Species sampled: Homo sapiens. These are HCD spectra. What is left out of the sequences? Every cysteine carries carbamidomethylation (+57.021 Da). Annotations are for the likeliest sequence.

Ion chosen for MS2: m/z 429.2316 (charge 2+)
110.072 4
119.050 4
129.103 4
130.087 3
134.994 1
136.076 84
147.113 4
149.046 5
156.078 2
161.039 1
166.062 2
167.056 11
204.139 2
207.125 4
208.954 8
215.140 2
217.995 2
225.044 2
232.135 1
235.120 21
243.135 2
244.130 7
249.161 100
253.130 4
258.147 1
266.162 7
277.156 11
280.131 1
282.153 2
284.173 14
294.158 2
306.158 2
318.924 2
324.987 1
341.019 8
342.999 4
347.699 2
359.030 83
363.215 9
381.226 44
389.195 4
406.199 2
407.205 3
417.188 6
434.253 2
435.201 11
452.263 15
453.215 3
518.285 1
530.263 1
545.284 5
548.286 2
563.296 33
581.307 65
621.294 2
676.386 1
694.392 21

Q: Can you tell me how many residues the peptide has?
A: It contains 7 residues.

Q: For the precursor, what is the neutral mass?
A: 856.449 Da [(m/z − 1.00728) × 2].

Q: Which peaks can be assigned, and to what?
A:
  147.113 y1 +K
  284.173 y2 +H
  381.226 y3 +P
  452.263 y4 +A
  581.307 y5 +E
  694.392 y6 +I
  347.699 y6++
  277.156 b2 +YI
  406.199 b3 +E
  129.103 y1-H2O
  130.087 y1-NH3
  266.162 y2-H2O
  363.215 y3-H2O
  434.253 y4-H2O
  563.296 y5-H2O
  282.153 y5-H2O++
  676.386 y6-H2O
  249.161 a2
  207.125 internal PH-CO
  215.140 internal IE-CO
  235.120 internal PH
  243.135 internal IE
  306.158 internal APH
  435.201 internal EAPH
  110.072 imm. H
  136.076 imm. Y

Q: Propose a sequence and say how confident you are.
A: YIEAPHK (confidence 0.99)

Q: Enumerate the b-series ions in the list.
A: b2 and b3.

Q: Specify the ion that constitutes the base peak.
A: The peak at m/z 249.161 belongs to a2, i.e. the first 2 residues (YI), charge 1+, minus CO.

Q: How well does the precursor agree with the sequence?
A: The calculated m/z is 429.2294, so the error is +5.1 ppm.